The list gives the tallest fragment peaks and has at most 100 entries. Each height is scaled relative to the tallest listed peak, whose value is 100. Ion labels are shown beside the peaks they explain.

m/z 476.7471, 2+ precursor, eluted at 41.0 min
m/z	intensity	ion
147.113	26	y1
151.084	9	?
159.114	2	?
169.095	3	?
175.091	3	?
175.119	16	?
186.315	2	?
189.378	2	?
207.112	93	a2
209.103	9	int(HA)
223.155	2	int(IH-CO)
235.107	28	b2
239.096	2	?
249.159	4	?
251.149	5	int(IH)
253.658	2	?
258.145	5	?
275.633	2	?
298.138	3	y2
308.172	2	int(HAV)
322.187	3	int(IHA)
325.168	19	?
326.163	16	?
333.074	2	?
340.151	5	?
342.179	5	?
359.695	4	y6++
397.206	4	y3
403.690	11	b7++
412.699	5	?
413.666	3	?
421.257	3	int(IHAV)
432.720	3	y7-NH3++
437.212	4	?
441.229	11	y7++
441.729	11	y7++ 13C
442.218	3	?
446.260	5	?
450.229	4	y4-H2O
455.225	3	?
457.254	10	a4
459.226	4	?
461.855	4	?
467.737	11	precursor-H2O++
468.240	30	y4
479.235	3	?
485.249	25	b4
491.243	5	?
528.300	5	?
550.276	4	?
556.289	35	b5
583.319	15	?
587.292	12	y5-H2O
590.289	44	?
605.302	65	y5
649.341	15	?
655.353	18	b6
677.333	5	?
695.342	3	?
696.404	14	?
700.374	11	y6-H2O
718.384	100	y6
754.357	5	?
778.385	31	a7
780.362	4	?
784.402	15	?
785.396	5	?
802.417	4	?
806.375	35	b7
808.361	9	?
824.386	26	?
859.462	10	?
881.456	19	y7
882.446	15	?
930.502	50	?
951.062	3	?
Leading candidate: AYIHAVEK and a sodium ion in place of a proton (+21.982 Da), position not fixed by the fragments
Conf.: 90%
Protein: Large ribosomal subunit protein bL20 (rplT, Q6MMK3)
Location: 31-38
Measured neutral mass: 951.480 Da

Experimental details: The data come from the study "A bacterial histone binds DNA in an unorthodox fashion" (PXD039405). The sample was digested using trypsin. Peptides were fragmented with HCD.